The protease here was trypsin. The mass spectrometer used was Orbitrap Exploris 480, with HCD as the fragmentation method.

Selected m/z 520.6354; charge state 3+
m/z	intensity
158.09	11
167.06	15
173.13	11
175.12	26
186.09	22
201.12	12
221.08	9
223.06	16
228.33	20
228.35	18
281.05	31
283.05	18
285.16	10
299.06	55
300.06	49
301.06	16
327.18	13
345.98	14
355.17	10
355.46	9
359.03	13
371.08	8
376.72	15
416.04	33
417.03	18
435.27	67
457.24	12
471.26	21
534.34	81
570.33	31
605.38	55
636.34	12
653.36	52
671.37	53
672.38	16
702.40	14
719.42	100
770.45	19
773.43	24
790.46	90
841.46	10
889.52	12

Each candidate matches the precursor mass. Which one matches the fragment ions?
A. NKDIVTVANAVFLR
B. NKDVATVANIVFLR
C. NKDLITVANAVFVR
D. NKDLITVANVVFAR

Choice A (NKDIVTVANAVFLR). The b and y ion matches total 12 for A, 4 for B, 3 for C and 2 for D.

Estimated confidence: very high
Peaks accounted for:
y1+ +R	175.12
y3+ +FL	435.27
y4+ +V	534.34
y5+ +A	605.38
y6+ +N	719.42
y7+ +A	790.46
y8+ +V	889.52
b4+	471.26
b5+ +V	570.33
b6+ +T	671.37
b7+ +V	770.45
b8+ +A	841.46
y1-NH3+	158.09
y6-NH3+	702.40
y7-NH3+	773.43
b6-H2O+	653.36
b6-H2O++	327.18
b7-H2O++	376.72
int VT-CO	173.13
int AN	186.09
int VT	201.12
int VAN	285.16